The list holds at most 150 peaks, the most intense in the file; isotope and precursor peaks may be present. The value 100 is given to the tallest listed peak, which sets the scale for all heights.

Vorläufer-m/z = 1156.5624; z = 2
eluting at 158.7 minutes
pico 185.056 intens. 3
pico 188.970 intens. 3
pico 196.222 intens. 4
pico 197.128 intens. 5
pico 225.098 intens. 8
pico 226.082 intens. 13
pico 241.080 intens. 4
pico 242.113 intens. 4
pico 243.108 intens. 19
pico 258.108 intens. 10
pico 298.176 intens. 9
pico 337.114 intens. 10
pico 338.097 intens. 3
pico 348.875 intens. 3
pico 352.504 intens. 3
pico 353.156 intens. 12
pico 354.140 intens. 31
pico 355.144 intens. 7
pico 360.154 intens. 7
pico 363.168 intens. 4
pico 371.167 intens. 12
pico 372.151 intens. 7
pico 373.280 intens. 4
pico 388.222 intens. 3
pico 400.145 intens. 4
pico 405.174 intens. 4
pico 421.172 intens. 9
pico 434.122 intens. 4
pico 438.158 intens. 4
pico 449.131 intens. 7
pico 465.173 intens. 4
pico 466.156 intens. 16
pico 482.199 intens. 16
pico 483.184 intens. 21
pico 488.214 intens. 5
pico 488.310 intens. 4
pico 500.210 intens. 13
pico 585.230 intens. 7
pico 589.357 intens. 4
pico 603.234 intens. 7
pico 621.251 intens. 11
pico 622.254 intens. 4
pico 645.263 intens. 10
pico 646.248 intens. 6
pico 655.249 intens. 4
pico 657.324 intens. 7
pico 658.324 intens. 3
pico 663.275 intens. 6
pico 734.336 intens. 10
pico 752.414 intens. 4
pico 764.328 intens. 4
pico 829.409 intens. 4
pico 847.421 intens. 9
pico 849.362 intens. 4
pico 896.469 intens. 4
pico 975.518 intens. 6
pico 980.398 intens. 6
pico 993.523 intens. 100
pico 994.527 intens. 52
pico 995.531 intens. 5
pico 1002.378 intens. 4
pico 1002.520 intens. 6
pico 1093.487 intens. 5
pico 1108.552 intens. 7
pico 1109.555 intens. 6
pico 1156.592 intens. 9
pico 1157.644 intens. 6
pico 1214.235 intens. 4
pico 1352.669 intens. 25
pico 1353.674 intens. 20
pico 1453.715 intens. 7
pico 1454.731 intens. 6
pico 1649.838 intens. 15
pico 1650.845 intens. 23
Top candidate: QNQEYPVTPFDPGSYTDLLK [firm]
Molecular formula: C105H154N24O35 | Theoretical neutral mass: 2311.1008 Da | Intensity explained: 75% | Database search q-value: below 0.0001 | Protein match: DNA helicase, putative (CT1622, Q8KC08) | Position in protein: 260-279 | Observed mass: 2311.110 Da
Peak identities: {"993.523": "y9", "994.527": "y9 13C", "354.140": "b3-NH3", "1352.669": "y12", "1650.845": "y15 13C", "483.184": "b4-NH3", "1353.674": "y12 13C", "243.108": "b2", "482.199": "b4-H2O", "1649.838": "y15", "226.082": "b2-NH3", "500.210": "b4", "371.167": "b3", "353.156": "b3-H2O", "621.251": "internal PGSYTD", "645.263": "b5-H2O", "258.108": "internal QE", "421.172": "internal QEY", "298.176": "internal PVT", "225.098": "b2-H2O", "1108.552": "y10", "360.154": "internal PFD", "1453.715": "y13", "657.324": "internal PVTPFD", "372.151": "internal NQE", "355.144": "b3-NH3 13C", "646.248": "b5-NH3", "975.518": "y9-H2O", "663.275": "b5", "1109.555": "y10 13C", "197.128": "internal PV", "995.531": "y9 13C2", "752.414": "y6", "589.357": "y5", "242.113": "internal PGS", "488.310": "y4", "622.254": "internal PGSYTD 13C", "896.469": "y8", "405.174": "internal PGSY", "373.280": "y3", "658.324": "internal PVTPFD 13C"}

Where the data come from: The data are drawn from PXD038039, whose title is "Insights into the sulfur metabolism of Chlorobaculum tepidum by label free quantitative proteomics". Sample origin: Chlorobaculum tepidum TLS. The sample: material: whole cell lysate; time: 20 hours post incubation. Cleavage enzyme: trypsin. The experiment used HCD for fragmentation.